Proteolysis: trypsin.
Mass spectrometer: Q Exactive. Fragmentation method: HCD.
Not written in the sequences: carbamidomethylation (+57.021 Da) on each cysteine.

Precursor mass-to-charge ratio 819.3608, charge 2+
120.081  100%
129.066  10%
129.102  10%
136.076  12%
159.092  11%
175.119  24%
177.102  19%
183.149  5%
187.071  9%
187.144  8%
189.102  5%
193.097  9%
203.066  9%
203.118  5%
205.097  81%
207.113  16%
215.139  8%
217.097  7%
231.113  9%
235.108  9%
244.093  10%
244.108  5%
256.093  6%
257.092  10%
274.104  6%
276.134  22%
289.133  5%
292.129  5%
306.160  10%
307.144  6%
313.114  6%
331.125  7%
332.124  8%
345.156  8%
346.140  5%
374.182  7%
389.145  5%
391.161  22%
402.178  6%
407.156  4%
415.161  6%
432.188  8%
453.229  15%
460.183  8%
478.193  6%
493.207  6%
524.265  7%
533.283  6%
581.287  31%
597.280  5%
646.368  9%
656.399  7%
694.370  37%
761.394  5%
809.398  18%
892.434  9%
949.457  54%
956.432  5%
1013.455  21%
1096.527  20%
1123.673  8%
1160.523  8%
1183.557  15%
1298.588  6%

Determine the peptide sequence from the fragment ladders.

In neutral form, the 2+ precursor at m/z 819.3608 has a mass of 1636.707 Da.

y-ion ladder, read starting at the C-terminus, from H2O plus a proton (19.018):
y1 175.119: +156.101 = R
y2 306.160: +131.041 = M
y3 453.229: +147.069 = F
y4 524.265: +71.036 = A
y5 581.287: +57.022 = G
y6 694.370: +113.083 = L/I
y7 809.398: +115.028 = D
y8 956.432: +147.034 = M(+15.99)
y9 1013.455: +57.023 = G
y10 1160.523: +147.068 = F
Step from the final y ion to the whole peptide (MH+): 477.19 = a gap that this step does not resolve

b ions read from the N-terminal end; the starting point is a proton (1.007):
b2 205.097: +204.090 = possibly F + G (order not shown)
b3 276.134: +71.037 = A
b4 391.161: +115.027 = D
b5 478.193: +87.032 = S

Together the steps give [gap 204.090]ADSFGM(ox)DLGAFMR, with each open stretch written as its mass. L is written for L/I.

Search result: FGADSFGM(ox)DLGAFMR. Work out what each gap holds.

FG weighs 204.090, for the gap of 204.090.
The peptide's calculated mass is 1636.701 Da.

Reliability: 99%
Fragment ions: {"120.081": "F immonium", "129.066": "int GA", "175.119": "y1", "177.102": "a2", "187.071": "int AD", "203.066": "int DS", "205.097": "b2", "207.113": "int SF-CO", "217.097": "int SF-H2O", "235.108": "int SF", "244.093": "int GAD", "256.093": "int ADS-H2O", "274.104": "int ADS", "276.134": "b3", "289.133": "y2-NH3", "292.129": "int SFG", "306.160": "y2", "331.125": "int GADS", "391.161": "b4", "407.156": "int DSFG", "453.229": "y3", "460.183": "b5-H2O", "478.193": "b5", "524.265": "y4", "581.287": "y5", "694.370": "y6", "809.398": "y7", "892.434": "y8-CH4SO", "949.457": "y9-CH4SO", "956.432": "y8", "1013.455": "y9", "1096.527": "y10-CH4SO", "1160.523": "y10", "1183.557": "y11-CH4SO", "1298.588": "y12-CH4SO"}